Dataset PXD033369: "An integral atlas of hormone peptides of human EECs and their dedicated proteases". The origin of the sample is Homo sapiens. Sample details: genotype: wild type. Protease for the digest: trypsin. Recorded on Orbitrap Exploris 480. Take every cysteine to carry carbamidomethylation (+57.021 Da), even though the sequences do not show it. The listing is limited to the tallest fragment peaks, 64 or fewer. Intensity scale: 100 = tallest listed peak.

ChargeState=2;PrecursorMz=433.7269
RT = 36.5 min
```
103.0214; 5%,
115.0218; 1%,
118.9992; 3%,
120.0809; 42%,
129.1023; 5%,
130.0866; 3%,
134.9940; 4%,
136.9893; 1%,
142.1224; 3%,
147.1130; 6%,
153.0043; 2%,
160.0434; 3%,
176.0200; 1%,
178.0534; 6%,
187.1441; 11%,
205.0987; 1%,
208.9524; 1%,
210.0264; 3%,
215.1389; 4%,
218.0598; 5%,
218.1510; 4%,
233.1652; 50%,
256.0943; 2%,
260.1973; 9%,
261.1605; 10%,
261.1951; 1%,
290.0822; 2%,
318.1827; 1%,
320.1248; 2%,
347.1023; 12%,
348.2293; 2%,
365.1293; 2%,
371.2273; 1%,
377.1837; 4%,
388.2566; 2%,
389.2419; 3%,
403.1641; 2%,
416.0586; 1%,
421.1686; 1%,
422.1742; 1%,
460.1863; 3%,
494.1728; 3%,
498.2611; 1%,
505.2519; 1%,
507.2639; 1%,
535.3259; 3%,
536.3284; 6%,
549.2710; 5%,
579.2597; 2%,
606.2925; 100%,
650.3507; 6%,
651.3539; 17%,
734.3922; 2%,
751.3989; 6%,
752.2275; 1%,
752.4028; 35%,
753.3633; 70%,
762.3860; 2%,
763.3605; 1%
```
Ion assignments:
y1 +K 147.11
y2 +L 260.20
y3 +E 389.24
y4 +C 549.27
y5 +G 606.29
y6 +F 753.36
y6++ 377.18
b2 +LF 261.16
b3 +G 318.18
y1-H2O 129.10
y1-NH3 130.09
y3-H2O 371.23
a2 233.17
int(FG) 205.10
int(GC) 218.06
int(CE) 290.08
int(GCE) 347.10
int(FGC) 365.13
int(CEL) 403.16
int(GCEL) 460.19
int(FGCE) 494.17
immonium F 120.08
Sequence: LFGCELK
Estimated probability: 99%
Next best: none in contention
Mods: only the fixed ones; Monoisotopic mass: 865.4368 Da; Bond coverage: 6 of 6; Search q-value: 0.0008; Protein match: Nucleophosmin (NPM1, P06748); Location: 18-24; Precursor neutral mass: 865.439 Da; Peptide ends: one end was not made by the enzyme; Order not shown by the fragments: none